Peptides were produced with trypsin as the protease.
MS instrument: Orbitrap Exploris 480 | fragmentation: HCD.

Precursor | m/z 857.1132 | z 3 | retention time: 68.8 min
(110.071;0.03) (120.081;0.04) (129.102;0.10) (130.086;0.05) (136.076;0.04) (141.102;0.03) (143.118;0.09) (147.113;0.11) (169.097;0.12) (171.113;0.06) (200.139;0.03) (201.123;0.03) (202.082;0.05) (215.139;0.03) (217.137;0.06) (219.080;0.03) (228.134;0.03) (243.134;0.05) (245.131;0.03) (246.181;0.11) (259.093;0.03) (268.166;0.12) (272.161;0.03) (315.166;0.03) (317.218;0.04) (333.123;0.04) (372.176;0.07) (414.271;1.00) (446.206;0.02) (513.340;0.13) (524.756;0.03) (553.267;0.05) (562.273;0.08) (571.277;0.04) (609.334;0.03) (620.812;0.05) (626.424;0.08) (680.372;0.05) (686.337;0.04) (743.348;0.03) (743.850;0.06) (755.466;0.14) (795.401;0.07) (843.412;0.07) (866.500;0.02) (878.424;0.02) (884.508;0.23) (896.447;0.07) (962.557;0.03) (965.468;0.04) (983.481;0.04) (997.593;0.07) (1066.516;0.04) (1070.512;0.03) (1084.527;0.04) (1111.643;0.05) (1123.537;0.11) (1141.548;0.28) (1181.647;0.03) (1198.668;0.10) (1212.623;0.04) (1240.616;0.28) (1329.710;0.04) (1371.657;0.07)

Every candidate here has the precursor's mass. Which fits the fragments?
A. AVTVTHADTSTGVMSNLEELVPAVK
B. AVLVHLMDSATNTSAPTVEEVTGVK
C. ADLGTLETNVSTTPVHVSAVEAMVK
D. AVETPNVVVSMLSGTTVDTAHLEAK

Answer: A
For the b and y ions, the match counts are 27 for A, 3 for B, 2 for C and 2 for D.

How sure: firm
Peak labels: {"Imm-H": 110.071, "y1-18": 129.102, "y1-17": 130.086, "internal PA-28": 141.102, "a2": 143.118, "y1": 147.113, "internal PA": 169.097, "b2": 171.113, "internal NL-28": 200.139, "internal VT": 201.123, "internal SN": 202.082, "internal LE-28": 215.139, "internal MS": 219.080, "internal NL": 228.134, "internal LE": 243.134, "y2": 246.181, "internal EE": 259.093, "internal VPA": 268.166, "b3": 272.161, "internal SNL": 315.166, "y3": 317.218, "internal MSN": 333.123, "internal LEE": 372.176, "y4": 414.271, "internal MSNL": 446.206, "y5": 513.340, "b12-18^2": 562.273, "b12^2": 571.277, "b6": 609.334, "b13^2": 620.812, "y6": 626.424, "b7": 680.372, "b14^2": 686.337, "y7": 755.466, "b8": 795.401, "b17^2": 843.412, "y8-18": 866.500, "y8": 884.508, "b9": 896.447, "b10-18": 965.468, "b10": 983.481, "y9": 997.593, "b11-18": 1066.516, "b11": 1084.527, "y10": 1111.643, "b12-18": 1123.537, "b12": 1141.548, "y11-17": 1181.647, "y11": 1198.668, "a13": 1212.623, "b13": 1240.616, "y12": 1329.710, "b14": 1371.657}